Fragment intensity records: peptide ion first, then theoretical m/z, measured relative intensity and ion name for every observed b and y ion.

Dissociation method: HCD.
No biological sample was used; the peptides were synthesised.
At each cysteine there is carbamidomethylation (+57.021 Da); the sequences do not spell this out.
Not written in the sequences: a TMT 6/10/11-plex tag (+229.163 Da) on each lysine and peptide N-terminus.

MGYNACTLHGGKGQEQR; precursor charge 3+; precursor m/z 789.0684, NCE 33
175.119 100 y1
303.178 69 y2
361.211 37 b1
418.232 42 b2
432.220 10 y3
516.293 8 y7 2+
544.804 20 y8 2+
560.279 5 y4
581.295 36 b3
613.334 30 y9 2+
617.300 24 y5
639.302 6 b9 2+
695.338 77 b4
720.399 5 y11 2+
766.376 49 b5
800.415 9 y12 2+
926.406 36 b6
967.492 8 b14 2+
974.486 5 y15 2+
1002.997 12 y16 2+
1027.454 42 b7
1031.579 17 y7
1088.601 76 y8
1096.043 22 b16 2+
1140.538 27 b8
1225.660 45 y9
1338.744 11 y10

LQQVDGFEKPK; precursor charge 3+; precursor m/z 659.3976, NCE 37
343.254 41 b1
376.276 26 y1
415.797 36 y3 2+
471.313 26 b2
473.328 90 y2
480.318 13 y4 2+
553.852 5 y5 2+
582.363 100 y6 2+
599.371 26 b3
639.877 11 y7 2+
689.411 19 y8 2+
698.440 13 b4
752.432 32 b9 2+
753.440 18 y9 2+
813.467 74 b5
817.469 23 y10 2+
830.586 5 y3
870.488 8 b6
1017.557 15 b7
1146.599 18 b8
1278.746 12 y7

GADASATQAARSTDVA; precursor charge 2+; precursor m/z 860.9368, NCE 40
358.229 24 b2
544.293 100 b4
615.325 44 b11 2+
702.362 32 b6
719.368 8 y7
766.879 75 b14 2+
790.405 9 y8
803.410 22 b7
816.413 9 b15 2+
918.464 11 y9
931.468 27 b8
1002.505 14 b9
1019.512 9 y10
1073.542 10 b10
1177.581 39 y12

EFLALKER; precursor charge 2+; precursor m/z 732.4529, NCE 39
175.119 48 y1
304.162 5 y2
359.213 100 b1
506.281 64 b2
553.350 3 y7 2+
619.365 53 b3
645.397 3 b7 2+
661.419 6 y3
690.402 52 b4
774.503 8 y4
803.486 19 b5
845.541 12 y5
958.625 11 y6
1105.693 18 y7

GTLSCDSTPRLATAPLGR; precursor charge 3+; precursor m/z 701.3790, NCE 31
175.119 19 y1
232.140 1 y2
287.192 2 b1
388.239 2 b2
442.277 4 y4
501.323 5 b3
526.322 6 y10 2+
576.846 2 y11 2+
588.355 6 b4
614.362 5 y6
620.362 100 y12 2+
652.827 6 b10 2+
677.875 3 y13 2+
685.399 18 y7
744.888 3 b12 2+
748.386 3 b5
795.411 7 b13 2+
798.483 6 y8
801.407 5 y15 2+
830.930 21 b14 2+
857.949 5 y16 2+
863.413 51 b6
879.456 2 b15 2+
908.473 5 y17 2+
935.998 11 b16 2+
964.509 19 b17 2+
1051.493 9 b8

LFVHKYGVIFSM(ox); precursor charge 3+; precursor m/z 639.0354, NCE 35
166.053 49 y1
253.085 50 y2
343.254 14 b1
363.729 11 b4 2+
400.154 10 y3
490.323 13 b2
542.358 30 b5 2+
589.391 23 b3
623.889 13 b6 2+
652.400 79 b7 2+
701.934 100 b8 2+
713.392 7 y10 2+
726.450 7 b4
758.476 53 b9 2+
832.010 15 b10 2+
875.526 4 b11 2+

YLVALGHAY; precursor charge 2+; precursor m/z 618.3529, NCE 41
182.081 5 y1
253.118 2 y2
390.177 5 y3
393.234 27 b1
447.199 2 y4
492.297 2 b7 2+
506.318 49 b2
605.386 73 b3
676.423 100 b4
789.507 36 b5
846.529 66 b6

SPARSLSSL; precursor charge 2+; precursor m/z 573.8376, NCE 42
132.102 32 y1
219.134 50 y2
306.166 8 y3
317.202 100 b1
321.200 52 b4 2+
364.716 20 b5 2+
367.214 4 y7 2+
414.255 3 b2
421.258 6 b6 2+
464.774 15 b7 2+
485.292 47 b3
508.290 39 b8 2+
641.393 2 b4
662.383 3 y6
728.425 2 b5
733.420 3 y7
830.473 41 y8
928.541 1 b7

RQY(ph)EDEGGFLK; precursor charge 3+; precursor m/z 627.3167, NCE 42
193.639 6 b1 2+
257.669 12 b2 2+
376.276 100 y1
379.183 12 b3 2+
386.271 13 b1
443.705 22 b4 2+
489.360 68 y2
501.218 100 b5 2+
514.330 3 b2
565.740 16 b6 2+
594.250 17 b7 2+
622.761 22 b8 2+
636.428 14 y3
693.450 12 y4
696.295 4 b9 2+
750.471 21 y5
757.360 2 b3
879.514 9 y6
886.402 3 b4
994.541 2 y7
1001.429 10 b5
1130.472 3 b6
1187.493 1 b7
1244.515 5 b8
1391.583 2 b9

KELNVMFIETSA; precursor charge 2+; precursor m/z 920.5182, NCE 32
177.087 6 y2
278.135 4 y3
407.177 1 y4
587.357 90 b6 2+
660.891 100 b7 2+
716.471 2 b2
717.433 30 b8 2+
781.954 30 b9 2+
829.555 2 b3
832.478 5 b10 2+
875.994 1 b11 2+
943.598 4 b4
1042.666 5 b5
1173.707 7 b6
1320.775 5 b7
1433.859 2 b8

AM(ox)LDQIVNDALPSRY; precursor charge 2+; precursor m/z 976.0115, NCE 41
182.081 1 y1
301.207 70 b1
338.182 8 y2
425.214 4 y3
448.243 12 b2
522.267 37 y4
561.327 2 b3
635.351 11 y5
676.354 11 b4
706.388 100 y6
804.412 15 b5
821.415 6 y7
917.496 6 b6
935.458 5 y8
1016.565 2 b7
1034.526 8 y9
1130.608 1 b8
1147.611 4 y10
1245.635 1 b9
1275.669 15 y11
1390.696 3 y12
1503.780 2 y13